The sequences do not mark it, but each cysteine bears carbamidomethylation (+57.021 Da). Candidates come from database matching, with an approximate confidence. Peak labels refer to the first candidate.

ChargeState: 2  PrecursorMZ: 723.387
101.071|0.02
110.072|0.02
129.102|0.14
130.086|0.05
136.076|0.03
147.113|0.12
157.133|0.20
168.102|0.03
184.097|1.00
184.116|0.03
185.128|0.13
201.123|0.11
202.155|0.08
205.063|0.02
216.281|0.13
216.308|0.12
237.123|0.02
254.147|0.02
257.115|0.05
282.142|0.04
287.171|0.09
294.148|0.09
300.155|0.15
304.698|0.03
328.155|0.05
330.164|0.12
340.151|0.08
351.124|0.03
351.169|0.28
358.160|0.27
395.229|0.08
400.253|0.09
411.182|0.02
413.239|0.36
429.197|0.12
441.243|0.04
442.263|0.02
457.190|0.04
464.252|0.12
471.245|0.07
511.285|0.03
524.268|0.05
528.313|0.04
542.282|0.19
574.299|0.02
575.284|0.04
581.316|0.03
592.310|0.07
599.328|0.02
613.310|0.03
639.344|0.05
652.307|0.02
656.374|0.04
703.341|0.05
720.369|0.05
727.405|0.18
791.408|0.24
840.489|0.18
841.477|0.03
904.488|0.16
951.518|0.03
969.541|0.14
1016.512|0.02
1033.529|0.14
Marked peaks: 101.071 (Q immonium); 129.102 (y1-H2O); 130.086 (y1-NH3); 147.113 (y1); 157.133 (a2); 185.128 (b2); 287.171 (y3-CH4SO); 294.148 (y2); 351.169 (y3); 395.229 (b3-H2O); 400.253 (y4-CH4SO); 413.239 (b3); 429.197 (internal AK(succ)E); 441.243 (internal IAQQ); 464.252 (y4); 471.245 (internal K(succ)EI); 524.268 (b4-H2O); 528.313 (y5-CH4SO); 542.282 (b4); 575.284 (y5-NH3); 592.310 (y5); 656.374 (y6-CH4SO); 703.341 (y6-NH3); 720.369 (y6); 727.405 (y7-CH4SO); 791.408 (y7); 840.489 (y8-CH4SO); 904.488 (y8); 1016.512 (y9-NH3); 1033.529 (y9)
Interpretation: LAK(succ)EIAQQLGM(ox)K (confidence 0.99)
Modifications: succinylation on K3 and oxidation on M11 | Formula: C62H108N16O21S | Calculated monoisotopic mass: 1444.7596 Da | Matched intensity: 54% | Cleavages seen: 10 of 11 | Protein match: NADH dehydrogenase [ubiquinone] 1 alpha subcomplex subunit 10, mitochondrial (Ndufa10, Q99LC3) | Residues: 73-84 | Taxon: Mus musculus | Measured neutral mass: 1444.759 Da

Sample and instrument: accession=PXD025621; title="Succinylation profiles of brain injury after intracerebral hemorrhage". Taxon: Mus musculus. Recorded for this sample: strain: C57BL/6; material: brain tissue; treatment: sham (saline injection); time: 3 days after surgery; extract: succinyllysine-enriched peptides. Cleaved with trypsin. For these measurements the instrument was Q Exactive HF and fragmentation was done by HCD.